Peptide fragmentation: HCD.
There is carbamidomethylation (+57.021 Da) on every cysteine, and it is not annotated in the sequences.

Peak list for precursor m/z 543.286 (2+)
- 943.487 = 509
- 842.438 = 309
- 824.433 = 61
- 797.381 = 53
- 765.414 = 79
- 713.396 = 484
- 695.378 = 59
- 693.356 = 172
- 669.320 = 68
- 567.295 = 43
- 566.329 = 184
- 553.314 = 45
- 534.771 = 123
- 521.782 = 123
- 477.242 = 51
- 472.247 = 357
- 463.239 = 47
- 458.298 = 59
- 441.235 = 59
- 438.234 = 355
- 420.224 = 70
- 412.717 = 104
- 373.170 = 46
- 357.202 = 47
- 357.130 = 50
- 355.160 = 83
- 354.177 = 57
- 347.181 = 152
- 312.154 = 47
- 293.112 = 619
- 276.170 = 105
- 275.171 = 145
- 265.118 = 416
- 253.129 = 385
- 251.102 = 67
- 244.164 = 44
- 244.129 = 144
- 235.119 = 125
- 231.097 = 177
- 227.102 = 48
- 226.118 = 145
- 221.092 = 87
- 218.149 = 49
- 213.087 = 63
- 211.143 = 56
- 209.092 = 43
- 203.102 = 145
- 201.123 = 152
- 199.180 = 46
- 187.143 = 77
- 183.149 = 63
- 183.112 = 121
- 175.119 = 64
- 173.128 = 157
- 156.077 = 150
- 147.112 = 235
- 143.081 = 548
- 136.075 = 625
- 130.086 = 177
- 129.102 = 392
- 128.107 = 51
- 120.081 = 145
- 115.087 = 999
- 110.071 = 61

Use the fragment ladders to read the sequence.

The precursor, m/z 543.286 with charge state 2+, has neutral mass 1084.557 Da.

y series read C-terminus first; origin at water plus a proton (19.018):
y1 147.112: +128.094 = K
y2 218.149: +71.037 = A
y3 275.171: +57.022 = G
y4 438.234: +163.063 = Y
y5 566.329: +128.095 = K
y6 713.396: +147.067 = F
y7 842.438: +129.042 = E
y8 943.487: +101.049 = T
Mass difference, last y ion to MH+: 142.08 = tentatively A + A

b series from the N-terminal end, starting value H+ (1.007):
b(n) 143.081: +142.074 = tentatively A + A
b(n) 244.129: +101.048 = T
b(n) 373.170: +129.041 = E

That gives [gap 142.074]TEFKYGAK; these steps do not settle the rest.

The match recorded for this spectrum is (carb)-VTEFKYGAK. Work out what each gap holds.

142.074 Da is (carb)-V, whose residues add up to 142.074.
Peptide mass: 1084.555 Da (calculated).

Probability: 99%
Fragment matches:
ion	m/z
a1	115.087
immonium F	120.081
y1-18	129.102
y1-17	130.086
immonium Y	136.075
b1	143.081
y1	147.112
y2-17	201.123
internal TE-28	203.102
internal TE-18	213.087
y2	218.149
internal YG	221.092
b2-18	226.118
internal TE	231.097
b2	244.129
y3	275.171
internal FK	276.170
b3-18	355.160
y6(2+)	357.202
b3	373.170
y7-18(2+)	412.717
y4-18	420.224
y4	438.234
y8-18(2+)	463.239
y8(2+)	472.247
parent-17(2+)	534.771
y5	566.329
y6	713.396
y7-18	824.433
y7	842.438
y8	943.487